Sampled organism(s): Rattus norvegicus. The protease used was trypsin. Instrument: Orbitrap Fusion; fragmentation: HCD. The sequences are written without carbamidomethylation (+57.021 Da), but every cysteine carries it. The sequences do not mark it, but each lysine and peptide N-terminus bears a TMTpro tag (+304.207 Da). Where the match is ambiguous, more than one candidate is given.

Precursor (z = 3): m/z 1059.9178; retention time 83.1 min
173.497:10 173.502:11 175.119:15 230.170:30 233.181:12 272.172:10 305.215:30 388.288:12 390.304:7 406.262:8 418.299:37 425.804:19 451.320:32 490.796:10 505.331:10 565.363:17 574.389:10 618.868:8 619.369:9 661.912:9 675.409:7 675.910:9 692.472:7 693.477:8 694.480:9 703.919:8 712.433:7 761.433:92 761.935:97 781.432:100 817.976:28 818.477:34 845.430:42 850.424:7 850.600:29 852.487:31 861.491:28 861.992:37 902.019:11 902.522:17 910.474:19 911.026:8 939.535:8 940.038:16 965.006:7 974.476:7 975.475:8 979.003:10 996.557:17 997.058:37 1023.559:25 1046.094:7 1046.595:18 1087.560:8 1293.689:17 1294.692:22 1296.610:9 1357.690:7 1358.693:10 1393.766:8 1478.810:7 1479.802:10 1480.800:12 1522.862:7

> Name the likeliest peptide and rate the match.
LKPECLGDISVGNVLEPGAGAVM[Oxidation]AR (98%)

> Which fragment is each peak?
| m/z | ion |
|---|---|
| 175.119 | y1 |
| 305.215 | whole tag |
| 390.304 | a1 |
| 418.299 | b1 |
| 425.804 | b2++ |
| 618.868 | b5++ |
| 619.369 | b5++ M+1 |
| 675.409 | b6++ |
| 675.910 | b6++ M+1 |
| 703.919 | b7++ |
| 761.433 | b8++ |
| 761.935 | b8++ M+1 |
| 781.432 | y9-CH4SO |
| 817.976 | b9++ |
| 818.477 | b9++ M+1 |
| 845.430 | y9 |
| 850.600 | b2 |
| 852.487 | b10-H2O++ |
| 861.491 | b10++ |
| 861.992 | b10++ M+1 |
| 902.019 | b11-H2O++ |
| 902.522 | b11-H2O++ M+1 |
| 910.474 | y10-CH4SO |
| 911.026 | b11++ |
| 939.535 | b12++ |
| 940.038 | b12++ M+1 |
| 974.476 | y10 |
| 975.475 | y10 M+1 |
| 996.557 | b13++ |
| 997.058 | b13++ M+1 |
| 1023.559 | y11-CH4SO |
| 1046.094 | b14++ |
| 1046.595 | b14++ M+1 |
| 1087.560 | y11 |
| 1293.689 | y14-CH4SO |
| 1294.692 | y14-CH4SO M+1 |
| 1357.690 | y14 |
| 1358.693 | y14 M+1 |
| 1479.802 | y16-CH4SO |
| 1480.800 | y16-CH4SO M+1 |

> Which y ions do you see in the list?
y1, y9, y10, y11 and y14.

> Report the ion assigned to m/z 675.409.
m/z 675.409, ion b6++, the first 6 residues (LKPECL), charge 2+.